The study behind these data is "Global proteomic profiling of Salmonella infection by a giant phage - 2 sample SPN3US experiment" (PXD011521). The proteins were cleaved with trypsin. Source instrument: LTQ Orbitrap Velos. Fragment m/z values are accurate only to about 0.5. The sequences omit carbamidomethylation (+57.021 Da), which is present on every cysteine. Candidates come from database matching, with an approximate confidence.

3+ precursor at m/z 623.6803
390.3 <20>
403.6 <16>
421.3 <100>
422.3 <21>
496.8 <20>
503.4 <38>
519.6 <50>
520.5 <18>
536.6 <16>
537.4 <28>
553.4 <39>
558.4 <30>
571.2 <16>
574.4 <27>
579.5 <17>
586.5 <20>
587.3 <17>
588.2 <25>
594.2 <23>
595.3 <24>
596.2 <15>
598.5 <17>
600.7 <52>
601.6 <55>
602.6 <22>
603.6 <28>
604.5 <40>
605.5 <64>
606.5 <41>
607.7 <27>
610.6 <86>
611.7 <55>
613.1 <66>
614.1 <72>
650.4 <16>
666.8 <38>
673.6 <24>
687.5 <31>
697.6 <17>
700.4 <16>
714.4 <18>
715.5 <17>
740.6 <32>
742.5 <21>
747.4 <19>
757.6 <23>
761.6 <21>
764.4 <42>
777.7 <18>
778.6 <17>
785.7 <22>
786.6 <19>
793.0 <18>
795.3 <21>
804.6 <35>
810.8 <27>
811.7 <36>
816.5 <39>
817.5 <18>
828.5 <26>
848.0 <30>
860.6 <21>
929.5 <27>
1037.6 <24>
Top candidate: VRPGILAVDALNLM[Oxidation]QSR
Confidence: 99%
Alternative assignments: none in contention
Mass error: -5.9 ppm; Bond coverage: 7 of 16; Residues whose order the peaks leave open: V1-A10
Identified fragments: y3+ at 390.3; b10++ at 496.8; y4+ at 537.4; b11++ at 553.4; b12++ at 610.6; y5+ at 650.4; b13++ at 666.8; b14++ at 740.6; y6+ at 764.4; b15++ at 804.6; b16++ at 848.0